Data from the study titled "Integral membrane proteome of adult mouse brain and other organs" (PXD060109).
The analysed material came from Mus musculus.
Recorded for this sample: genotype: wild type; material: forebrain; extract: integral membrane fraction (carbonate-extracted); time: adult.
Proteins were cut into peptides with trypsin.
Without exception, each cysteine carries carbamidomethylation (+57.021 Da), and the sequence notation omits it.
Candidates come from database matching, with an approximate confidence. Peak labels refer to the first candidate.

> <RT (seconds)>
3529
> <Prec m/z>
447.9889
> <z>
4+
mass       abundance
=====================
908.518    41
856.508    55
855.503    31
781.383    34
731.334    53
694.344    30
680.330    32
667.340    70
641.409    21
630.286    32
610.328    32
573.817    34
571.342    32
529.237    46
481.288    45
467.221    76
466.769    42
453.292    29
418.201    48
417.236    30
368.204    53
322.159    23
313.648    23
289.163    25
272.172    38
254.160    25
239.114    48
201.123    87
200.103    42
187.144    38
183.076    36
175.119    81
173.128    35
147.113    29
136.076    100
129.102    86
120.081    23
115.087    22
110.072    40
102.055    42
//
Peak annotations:
102.055 → immonium E
110.072 → immonium H
175.119 → y(1)
239.114 → b(2)
289.163 → y(2)
313.648 → y(5)-NH3^2
322.159 → y(5)^2
417.236 → b(7)^2
418.201 → y(3)
466.769 → b(8)^2
467.221 → b(4)
529.237 → y(4)-NH3
573.817 → b(10)^2
Proposed peptide: THLDRPLVVDPQENR - 0.99
PTMs: none; Chemical formula: C76H125N25O25; Theoretical neutral mass: 1787.9278 Da; Precursor error: -0.8 ppm; Explained intensity: 33%; Cleavages seen: 8 of 14; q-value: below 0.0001; Source protein: Voltage-dependent P/Q-type calcium channel subunit alpha-1A (Cacna1a, P97445); Position in protein: 818-832; Order not shown by the fragments: T1-H2, L3-D4, R5-L7, V9-D10, P11-Q12
Likely co-fragmented peptide: RPNLETYYER (3+), giving b(2) 254.160, b(3) 368.204, b(4) 481.288, b(5) 610.328, y(4) 630.286, y(5) 731.334